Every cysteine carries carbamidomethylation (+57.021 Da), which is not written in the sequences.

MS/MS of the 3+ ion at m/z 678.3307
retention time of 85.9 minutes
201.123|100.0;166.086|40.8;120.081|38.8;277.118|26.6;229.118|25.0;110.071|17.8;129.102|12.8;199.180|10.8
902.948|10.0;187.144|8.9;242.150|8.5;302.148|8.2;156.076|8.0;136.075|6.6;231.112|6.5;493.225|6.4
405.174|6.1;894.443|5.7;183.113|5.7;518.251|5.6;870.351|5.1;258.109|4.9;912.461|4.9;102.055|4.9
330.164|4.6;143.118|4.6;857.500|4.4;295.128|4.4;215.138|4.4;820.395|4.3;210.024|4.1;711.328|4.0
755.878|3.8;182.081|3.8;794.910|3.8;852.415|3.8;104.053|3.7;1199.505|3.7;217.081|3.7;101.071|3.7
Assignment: DLTDTGSHEAATKAVLQEF
Confidence: 90%
Modified residues: none | Chemical formula: C87H137N23O33 | Theoretical neutral mass: 2031.9749 Da | Precursor error: -2.3 ppm | Matched intensity: 76% | Backbone bonds with an ion: 6 of 18 | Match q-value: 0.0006 | Protein match: Dehydrogenase/reductase SDR family member 7 (DHRS7, Q9Y394) | Position in protein: 111-129 | Precursor neutral mass: 2031.970 Da
Assignments: immonium Q (101.071); immonium E (102.055); immonium H (110.071); immonium F (120.081); y1 (166.086); int. LT-28 (187.144); a2 (201.123); int. LT (215.138); int. TD (217.081); b2 (229.118); int. LQ (242.150); int. QE (258.109); y2-18 (277.118); y2 (295.128); b3 (330.164); y3-18 (405.174); y4-18 (518.251); y15^2+ (794.910); y16^2+ (852.415); y17-17^2+ (894.443); y17^2+ (902.948); b12 (1199.505)

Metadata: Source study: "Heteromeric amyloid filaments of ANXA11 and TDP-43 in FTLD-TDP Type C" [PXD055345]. The sample was prepared from Homo sapiens. Recorded for this sample: material: prefrontal cortex, sarkosyl-insoluble filament extract; clinical group: FTLD-TDP type C; extract: sarkosyl-insoluble, chymotrypsin digest; fraction: 2. The digest was prepared with chymotrypsin. Peptides were fragmented with HCD and the spectra were recorded on Q Exactive Plus.